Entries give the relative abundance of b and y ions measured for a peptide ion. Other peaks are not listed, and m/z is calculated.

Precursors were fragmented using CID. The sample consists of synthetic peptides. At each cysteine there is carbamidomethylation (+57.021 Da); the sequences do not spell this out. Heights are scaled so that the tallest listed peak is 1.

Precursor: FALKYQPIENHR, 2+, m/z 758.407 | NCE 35
219.113 (0.026) "b2"; 312.178 (0.023) "y2"; 332.197 (0.059) "b3"; 376.211 (0.014) "b6^2"; 383.204 (0.007) "y6^2"; 426.221 (0.133) "y3"; 447.233 (0.001) "y7^2"; 460.292 (0.110) "b4";
481.279 (0.027) "b8^2"; 528.765 (0.019) "y8^2"; 555.263 (0.083) "y4"; 592.812 (0.337) "y9^2"; 623.355 (0.257) "b5"; 649.354 (0.331) "y10^2"; 668.347 (0.045) "y5"; 671.351 (0.023) "b11^2";
751.414 (0.223) "b6"; 765.400 (0.792) "y6"; 848.466 (0.015) "b7"; 893.459 (0.477) "y7"; 961.551 (0.054) "b8"; 1056.522 (1.000) "y8"; 1090.593 (0.107) "b9"; 1184.617 (0.077) "y9";
1204.636 (0.017) "b10"; 1297.701 (0.016) "y10"; 1341.695 (0.090) "b11"; 1368.738 (0.010) "y11"

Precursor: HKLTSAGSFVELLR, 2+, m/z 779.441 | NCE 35
266.161 (0.188) "b2"; 288.203 (0.027) "y2"; 348.195 (0.010) "b7^2"; 379.245 (0.120) "b3"; 401.287 (0.129) "y3"; 432.253 (0.010) "y7^2"; 465.246 (0.026) "b9^2"; 480.293 (0.095) "b4";
496.282 (0.011) "y9^2"; 530.330 (0.049) "y4"; 567.325 (0.111) "b5"; 579.301 (0.074) "b11^2"; 590.322 (0.044) "y11^2"; 629.398 (0.055) "y5"; 638.362 (0.287) "b6"; 692.385 (0.084) "b13^2";
695.383 (0.169) "b7"; 710.912 (0.498) "y13^2"; 776.466 (0.005) "y6"; 863.499 (0.114) "y7"; 920.520 (0.446) "y8"; 929.484 (0.172) "b9"; 991.557 (0.296) "y9"; 1028.552 (0.052) "b10";
1078.589 (0.437) "y10"; 1157.595 (0.077) "b11"; 1179.637 (0.637) "y11"; 1270.679 (0.048) "b12"; 1292.721 (1.000) "y12"; 1383.763 (0.095) "b13"; 1420.816 (0.026) "y13"

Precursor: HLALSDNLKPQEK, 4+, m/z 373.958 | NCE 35
126.079 (0.001) "b2^2"; 147.113 (0.070) "y1"; 210.459 (0.002) "y5^3"; 218.139 (0.097) "b4^2"; 248.153 (0.023) "y6^3"; 251.137 (0.127) "y4^2"; 251.150 (0.127) "b2"; 261.655 (0.256) "b5^2";
276.155 (0.021) "y2"; 286.168 (0.137) "y7^3"; 315.184 (0.268) "y5^2"; 319.169 (0.146) "b6^2"; 322.187 (0.458) "b3"; 324.510 (0.418) "y8^3"; 331.522 (0.044) "b9^3"; 353.521 (0.509) "y9^3";
391.215 (0.032) "y10^3"; 404.214 (0.009) "y3"; 406.559 (0.008) "b11^3"; 428.748 (0.836) "y7^2"; 432.732 (0.070) "b8^2"; 435.271 (0.624) "b4"; 452.589 (0.011) "y12^3"; 486.261 (0.875) "y8^2";
501.267 (0.360) "y4"; 522.303 (0.323) "b5"; 529.777 (1.000) "y9^2"; 545.306 (0.005) "b10^2"; 586.320 (0.003) "y10^2"; 609.336 (0.010) "b11^2"; 629.362 (0.017) "y5"; 637.330 (0.048) "b6";
673.857 (0.003) "b12^2"; 678.380 (0.001) "y12^2"; 751.373 (0.019) "b7"; 864.457 (0.001) "b8"

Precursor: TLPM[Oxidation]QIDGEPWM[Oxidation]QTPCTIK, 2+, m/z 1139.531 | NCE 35
361.245 (0.003) "y3"; 459.227 (0.003) "b4"; 521.275 (0.003) "y4"; 587.286 (0.006) "b5"; 618.328 (0.097) "y5"; 639.305 (0.003) "y10^2"; 700.370 (0.023) "b6"; 703.826 (0.001) "y11^2";
719.376 (0.028) "y6"; 732.336 (0.005) "y12^2"; 815.397 (0.023) "b7"; 846.392 (0.005) "y14^2"; 847.434 (0.018) "y7"; 872.418 (0.004) "b8"; 910.421 (0.005) "y15^2"; 994.470 (0.023) "y8";
1001.461 (0.094) "b9"; 1032.465 (1.000) "y17^2"; 1089.007 (0.010) "y18^2"; 1098.514 (0.022) "b10"; 1180.549 (0.004) "y9"; 1277.602 (0.300) "y10"; 1284.593 (0.009) "b11"; 1406.644 (0.016) "y11";
1431.628 (0.011) "b12"; 1463.666 (0.112) "y12"; 1559.687 (0.018) "b13"; 1578.693 (0.081) "y13"; 1660.734 (0.045) "b14"; 1691.777 (0.014) "y14"; 1757.787 (0.001) "b15"; 1819.835 (0.009) "y15";
1917.818 (0.006) "b16"; 1966.871 (0.003) "y16"

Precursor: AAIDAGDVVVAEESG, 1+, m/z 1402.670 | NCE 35
442.230 (0.055) "b5"; 492.194 (0.007) "y5"; 591.262 (0.014) "y6"; 614.278 (0.034) "b7"; 690.330 (0.056) "y7"; 713.346 (0.233) "b8"; 789.399 (0.035) "y8"; 812.415 (0.646) "b9";
904.426 (0.004) "y9"; 911.483 (0.883) "b10"; 961.447 (0.045) "y10"; 982.520 (0.515) "b11"; 1032.484 (0.072) "y11"; 1111.563 (0.632) "b12"; 1147.511 (0.056) "y12"; 1240.606 (0.869) "b13";
1260.595 (0.086) "y13"; 1327.638 (1.000) "b14"; 1331.633 (0.014) "y14"

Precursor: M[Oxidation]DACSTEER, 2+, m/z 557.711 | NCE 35
175.119 (0.087) "y1"; 263.070 (1.000) "b2"; 304.162 (0.208) "y2"; 334.107 (0.642) "b3"; 426.679 (0.150) "y7^2"; 433.204 (0.190) "y3"; 494.137 (0.399) "b4"; 534.252 (0.233) "y4";
581.169 (0.142) "b5"; 621.284 (0.777) "y5"; 781.315 (0.843) "y6"; 852.352 (0.463) "y7"

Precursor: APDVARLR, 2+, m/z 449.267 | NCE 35
169.097 (0.040) "b2"; 175.119 (0.119) "y1"; 258.174 (0.024) "y4^2"; 284.124 (0.068) "b3"; 288.203 (0.045) "y2"; 305.669 (0.027) "b6^2"; 307.708 (1.000) "y5^2"; 362.211 (0.029) "b7^2";
365.222 (0.546) "y6^2"; 413.748 (0.264) "y7^2"; 444.304 (0.027) "y3"; 454.230 (0.006) "b5"; 515.341 (0.060) "y4"; 610.331 (0.052) "b6"; 614.410 (0.053) "y5"; 723.415 (0.110) "b7";
729.437 (0.055) "y6"; 826.489 (0.016) "y7"

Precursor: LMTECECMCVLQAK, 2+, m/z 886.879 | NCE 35
346.180 (0.204) "b3"; 346.208 (0.204) "y3"; 425.220 (0.019) "y7^2"; 459.293 (0.543) "y4"; 475.222 (0.030) "b4"; 505.235 (0.027) "y8^2"; 558.361 (0.667) "y5"; 635.253 (0.065) "b5";
649.772 (0.291) "y10^2"; 714.293 (0.081) "y11^2"; 718.392 (0.526) "y6"; 764.817 (1.000) "y12^2"; 830.337 (0.815) "y13^2"; 849.432 (0.389) "y7"; 924.326 (0.095) "b7"; 1009.463 (0.712) "y8";
1055.366 (0.106) "b8"; 1138.505 (0.464) "y9"; 1215.397 (0.123) "b9"; 1298.536 (0.650) "y10"; 1314.466 (0.376) "b10"; 1427.550 (0.475) "b11"; 1427.579 (0.475) "y11"; 1528.626 (0.191) "y12";
1555.608 (0.264) "b12"; 1626.645 (0.142) "b13"

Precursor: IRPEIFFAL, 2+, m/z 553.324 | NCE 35
203.139 (0.083) "y2"; 270.192 (0.048) "b2"; 305.190 (0.002) "b5^2"; 350.207 (0.058) "y3"; 367.245 (0.004) "b3"; 378.724 (0.006) "b6^2"; 452.258 (0.167) "b7^2"; 487.777 (1.000) "b8^2";
496.288 (0.017) "b4"; 497.276 (0.124) "y4"; 609.372 (0.119) "b5"; 610.360 (0.043) "y5"; 739.403 (0.001) "y6"; 756.440 (0.116) "b6"; 836.455 (0.080) "y7"; 903.509 (0.244) "b7";
974.546 (0.098) "b8"; 992.556 (0.002) "y8"